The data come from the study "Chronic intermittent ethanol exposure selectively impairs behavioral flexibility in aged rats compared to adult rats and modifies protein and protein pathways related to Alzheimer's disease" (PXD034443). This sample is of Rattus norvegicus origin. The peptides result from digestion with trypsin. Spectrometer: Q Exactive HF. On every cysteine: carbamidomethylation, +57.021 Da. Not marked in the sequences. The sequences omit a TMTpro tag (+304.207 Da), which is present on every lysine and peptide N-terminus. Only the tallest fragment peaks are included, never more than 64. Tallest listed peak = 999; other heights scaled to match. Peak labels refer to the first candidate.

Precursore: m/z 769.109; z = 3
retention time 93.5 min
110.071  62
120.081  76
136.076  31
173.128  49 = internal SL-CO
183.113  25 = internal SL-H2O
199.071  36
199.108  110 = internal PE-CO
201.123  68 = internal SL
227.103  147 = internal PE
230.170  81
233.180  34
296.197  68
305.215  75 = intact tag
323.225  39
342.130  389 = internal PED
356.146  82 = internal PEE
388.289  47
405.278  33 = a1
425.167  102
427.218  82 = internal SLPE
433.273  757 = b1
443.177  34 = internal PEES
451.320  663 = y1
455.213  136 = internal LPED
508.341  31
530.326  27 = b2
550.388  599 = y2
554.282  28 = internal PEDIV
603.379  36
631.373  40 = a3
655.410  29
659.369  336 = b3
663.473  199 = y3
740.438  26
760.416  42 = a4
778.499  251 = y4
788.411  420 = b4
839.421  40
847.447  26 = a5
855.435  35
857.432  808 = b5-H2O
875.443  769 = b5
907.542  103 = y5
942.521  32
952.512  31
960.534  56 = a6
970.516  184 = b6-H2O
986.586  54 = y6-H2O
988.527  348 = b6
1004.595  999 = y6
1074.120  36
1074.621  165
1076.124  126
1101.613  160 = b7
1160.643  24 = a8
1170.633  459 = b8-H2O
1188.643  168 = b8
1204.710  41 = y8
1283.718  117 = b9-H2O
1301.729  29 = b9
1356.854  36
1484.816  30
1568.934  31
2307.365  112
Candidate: QPEESLLSLPEDIVK
How sure: 99%
Modifications: only the fixed ones | Formula: C91[13C]14H175N19[15N]4O33 | Cleavages seen: 14 of 14 | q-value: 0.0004 | Taxon: Rattus norvegicus | Observed mass: 2304.305 Da | Residues the ladder does not order: none